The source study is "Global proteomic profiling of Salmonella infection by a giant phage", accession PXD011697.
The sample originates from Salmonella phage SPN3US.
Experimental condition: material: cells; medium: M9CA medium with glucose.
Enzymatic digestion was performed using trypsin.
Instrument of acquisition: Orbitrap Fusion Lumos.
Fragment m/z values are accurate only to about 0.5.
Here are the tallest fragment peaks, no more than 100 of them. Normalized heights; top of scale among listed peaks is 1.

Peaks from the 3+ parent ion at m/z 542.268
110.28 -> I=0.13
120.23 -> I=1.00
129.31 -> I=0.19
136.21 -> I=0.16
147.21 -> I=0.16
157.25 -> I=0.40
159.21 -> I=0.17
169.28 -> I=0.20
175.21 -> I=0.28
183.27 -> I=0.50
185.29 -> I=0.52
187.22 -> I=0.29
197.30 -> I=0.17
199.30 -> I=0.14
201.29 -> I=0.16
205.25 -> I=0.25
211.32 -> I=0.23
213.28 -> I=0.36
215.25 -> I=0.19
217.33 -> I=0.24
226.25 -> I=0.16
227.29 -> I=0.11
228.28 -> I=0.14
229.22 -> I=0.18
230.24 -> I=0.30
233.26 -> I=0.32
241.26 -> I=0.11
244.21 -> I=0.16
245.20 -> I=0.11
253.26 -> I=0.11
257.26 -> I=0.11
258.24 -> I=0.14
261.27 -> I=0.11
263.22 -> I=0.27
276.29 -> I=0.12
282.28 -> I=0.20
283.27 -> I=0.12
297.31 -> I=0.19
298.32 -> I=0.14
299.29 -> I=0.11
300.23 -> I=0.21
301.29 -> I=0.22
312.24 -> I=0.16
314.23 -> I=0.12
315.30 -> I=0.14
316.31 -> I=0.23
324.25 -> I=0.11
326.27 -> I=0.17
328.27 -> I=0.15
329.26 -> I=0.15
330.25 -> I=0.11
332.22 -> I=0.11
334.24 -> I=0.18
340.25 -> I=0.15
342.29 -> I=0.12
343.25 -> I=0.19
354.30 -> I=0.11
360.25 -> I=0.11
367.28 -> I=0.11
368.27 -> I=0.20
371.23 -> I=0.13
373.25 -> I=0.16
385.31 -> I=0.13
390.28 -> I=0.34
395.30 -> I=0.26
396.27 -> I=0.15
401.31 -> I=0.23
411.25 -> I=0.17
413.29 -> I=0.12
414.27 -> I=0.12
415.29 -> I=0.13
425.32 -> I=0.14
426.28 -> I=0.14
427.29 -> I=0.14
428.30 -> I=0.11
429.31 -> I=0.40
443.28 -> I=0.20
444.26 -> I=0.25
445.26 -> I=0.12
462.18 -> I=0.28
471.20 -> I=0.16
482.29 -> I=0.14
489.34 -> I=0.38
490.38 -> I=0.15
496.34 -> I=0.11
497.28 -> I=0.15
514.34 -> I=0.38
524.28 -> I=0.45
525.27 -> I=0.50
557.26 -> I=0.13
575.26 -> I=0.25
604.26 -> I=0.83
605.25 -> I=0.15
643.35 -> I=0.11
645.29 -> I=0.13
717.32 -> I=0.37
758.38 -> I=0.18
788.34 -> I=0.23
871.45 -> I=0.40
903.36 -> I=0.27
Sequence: TMTQIFDALDVNEK
Match probability: 99%
Could also be: none
Calculated mass: 1623.7814 Da
Bonds covered: 12 of 13
From protein: N-acetyltransferase domain-containing protein (SPN3US_0191, G5DET4)
Precursor neutral mass: 1623.782 Da
Order not fixed by the main ion series: T1-M2
Interpreted peaks:
| m/z | ion |
|---|---|
| 120.23 | F immonium |
| 147.21 | y1 |
| 233.26 | b2 |
| 276.29 | y2 |
| 334.24 | b3 |
| 390.28 | y3 |
| 462.18 | b4 |
| 489.34 | y4 |
| 490.38 | y4 M+1 |
| 557.26 | b5-H2O |
| 575.26 | b5 |
| 604.26 | y5 |
| 605.25 | y5 M+1 |
| 717.32 | y6 |
| 788.34 | y7 |
| 903.36 | y8 |